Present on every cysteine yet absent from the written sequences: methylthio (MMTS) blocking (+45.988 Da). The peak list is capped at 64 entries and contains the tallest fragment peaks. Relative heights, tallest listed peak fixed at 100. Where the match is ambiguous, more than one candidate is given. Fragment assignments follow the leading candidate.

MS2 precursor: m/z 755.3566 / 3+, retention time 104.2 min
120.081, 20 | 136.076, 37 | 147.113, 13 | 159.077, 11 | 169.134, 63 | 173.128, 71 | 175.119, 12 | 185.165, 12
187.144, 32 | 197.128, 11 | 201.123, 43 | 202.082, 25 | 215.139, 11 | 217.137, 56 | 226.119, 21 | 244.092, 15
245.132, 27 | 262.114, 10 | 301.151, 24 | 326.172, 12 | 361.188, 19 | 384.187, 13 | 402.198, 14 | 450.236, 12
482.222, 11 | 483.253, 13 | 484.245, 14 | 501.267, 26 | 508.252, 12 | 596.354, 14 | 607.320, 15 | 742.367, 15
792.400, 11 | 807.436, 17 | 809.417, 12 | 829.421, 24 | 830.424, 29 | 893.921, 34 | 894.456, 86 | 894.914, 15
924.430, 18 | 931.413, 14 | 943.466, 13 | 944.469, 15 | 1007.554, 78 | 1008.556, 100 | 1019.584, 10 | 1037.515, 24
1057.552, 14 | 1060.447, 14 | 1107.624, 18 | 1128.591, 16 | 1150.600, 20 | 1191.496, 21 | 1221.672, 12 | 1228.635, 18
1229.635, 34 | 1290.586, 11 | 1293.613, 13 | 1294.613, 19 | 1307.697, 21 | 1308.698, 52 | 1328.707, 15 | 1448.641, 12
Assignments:
m/z 147.11: y1
m/z 596.35: y6
m/z 931.41: y9
m/z 1060.45: y10
m/z 1191.50: y11
m/z 1448.64: y14
m/z 893.92: y17²⁺
m/z 159.08: b2
m/z 136.08: imm. Y
Candidates, best first: {"TGVGYPQLSAVMECADAAHGLK": "90%"}
Modified residues: only the fixed ones | Formula: C96H154N26O31S3 | Theoretical neutral mass: 2263.0435 Da | Error: +2.0 ppm | Matched intensity: 11% | Cleavages seen: 8 of 21 | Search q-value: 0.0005 | From protein: GMP reductase (Gmpr2, A0A0G2JX25) | Residues: 192-213

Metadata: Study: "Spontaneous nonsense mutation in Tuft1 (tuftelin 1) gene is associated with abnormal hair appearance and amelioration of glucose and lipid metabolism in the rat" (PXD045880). Sample organism: Rattus norvegicus. The study asks how a spontaneous nonsense mutation in the Tuft1 gene, found in the BXH6 recombinant inbred rat strain, affects glucose and lipid metabolism. Liver proteomes of four wild-type and four Tuft1 mutant BXH6 rats were compared by label-free DDA proteomics. Experimental condition: strain: BXH6 recombinant inbred; material: liver; genotype: Tuft1 nonsense mutant. The protease used was trypsin. The spectra come from Orbitrap Exploris 480, and fragmentation was by HCD.